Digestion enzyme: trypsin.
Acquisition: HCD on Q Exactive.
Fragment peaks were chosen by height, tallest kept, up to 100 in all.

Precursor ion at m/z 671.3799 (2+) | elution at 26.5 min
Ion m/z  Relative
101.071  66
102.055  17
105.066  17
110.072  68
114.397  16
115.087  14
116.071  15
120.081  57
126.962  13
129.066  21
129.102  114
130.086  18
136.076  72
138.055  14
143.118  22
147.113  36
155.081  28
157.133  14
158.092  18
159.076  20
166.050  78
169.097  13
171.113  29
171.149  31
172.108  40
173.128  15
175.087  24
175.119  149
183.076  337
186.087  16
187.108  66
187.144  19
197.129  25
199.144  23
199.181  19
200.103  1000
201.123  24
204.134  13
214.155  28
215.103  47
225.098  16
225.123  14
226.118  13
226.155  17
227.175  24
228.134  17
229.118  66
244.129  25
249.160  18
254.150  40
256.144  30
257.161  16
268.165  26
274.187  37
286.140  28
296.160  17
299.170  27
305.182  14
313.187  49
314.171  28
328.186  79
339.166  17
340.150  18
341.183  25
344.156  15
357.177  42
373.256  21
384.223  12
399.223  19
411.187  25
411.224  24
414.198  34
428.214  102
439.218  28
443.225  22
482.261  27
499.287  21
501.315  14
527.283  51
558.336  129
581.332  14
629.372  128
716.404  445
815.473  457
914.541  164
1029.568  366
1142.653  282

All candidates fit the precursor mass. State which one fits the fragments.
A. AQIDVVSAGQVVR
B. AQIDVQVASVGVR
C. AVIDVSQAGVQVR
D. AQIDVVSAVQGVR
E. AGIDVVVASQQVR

A.

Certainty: very high, 99%
Matched peaks:
| m/z | ion |
|---|---|
| 101.07 | imm Q |
| 129.07 | int. AG |
| 158.09 | y1-NH3 |
| 159.08 | int. SA |
| 169.10 | int. VS-H2O |
| 171.15 | int. VV-CO |
| 172.11 | a2 |
| 175.12 | y1 |
| 183.08 | b2-NH3 |
| 186.09 | int. GQ |
| 187.11 | int. VS |
| 199.14 | int. VV |
| 200.10 | b2 |
| 201.12 | int. ID-CO |
| 215.10 | int. DV |
| 228.13 | int. QV |
| 229.12 | int. ID |
| 257.16 | y2-NH3 |
| 274.19 | y2 |
| 296.16 | b3-NH3 |
| 313.19 | b3 |
| 314.17 | int. DVV |
| 328.19 | int. IDV |
| 344.16 | int. SAGQ |
| 357.18 | int. QID |
| 373.26 | y3 |
| 384.22 | int. GQVV |
| 411.19 | b4-NH3 |
| 428.21 | b4 |
| 499.29 | a5 |
| 501.32 | y4 |
| 527.28 | b5 |
| 558.34 | y5 |
| 629.37 | y6 |
| 716.40 | y7 |
| 815.47 | y8 |
| 914.54 | y9 |
| 1029.57 | y10 |
| 1142.65 | y11 |